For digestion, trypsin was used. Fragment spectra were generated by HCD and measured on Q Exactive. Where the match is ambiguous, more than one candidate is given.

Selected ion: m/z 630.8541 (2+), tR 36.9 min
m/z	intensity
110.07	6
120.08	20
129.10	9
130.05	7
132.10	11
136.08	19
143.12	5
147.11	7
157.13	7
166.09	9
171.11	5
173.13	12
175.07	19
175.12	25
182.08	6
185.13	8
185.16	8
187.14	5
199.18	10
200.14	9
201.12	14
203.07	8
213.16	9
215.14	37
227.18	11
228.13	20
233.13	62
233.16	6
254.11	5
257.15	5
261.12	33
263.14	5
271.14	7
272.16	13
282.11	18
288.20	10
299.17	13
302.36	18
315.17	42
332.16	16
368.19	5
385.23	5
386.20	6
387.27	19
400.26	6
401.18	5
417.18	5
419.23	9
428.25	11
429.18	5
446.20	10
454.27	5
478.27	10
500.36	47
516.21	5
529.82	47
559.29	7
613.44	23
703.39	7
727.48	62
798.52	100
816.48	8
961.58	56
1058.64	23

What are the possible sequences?
1. DSPYANIIVIR	99%

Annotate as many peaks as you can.
136.08 imm. Y
175.07 a2
175.12 y1
185.16 int IV-CO
199.18 int II-CO
200.14 int NI-CO
203.07 b2
213.16 int IV
227.18 int II
228.13 int NI
233.13 int PY-CO
261.12 int PY
282.11 b3-H2O
288.20 y2
299.17 int ANI
332.16 int PYA
387.27 y3
446.20 int PYAN
500.36 y4
516.21 b5-H2O
529.82 y9++
559.29 int PYANI
613.44 y5
727.48 y6
798.52 y7
961.58 y8
1058.64 y9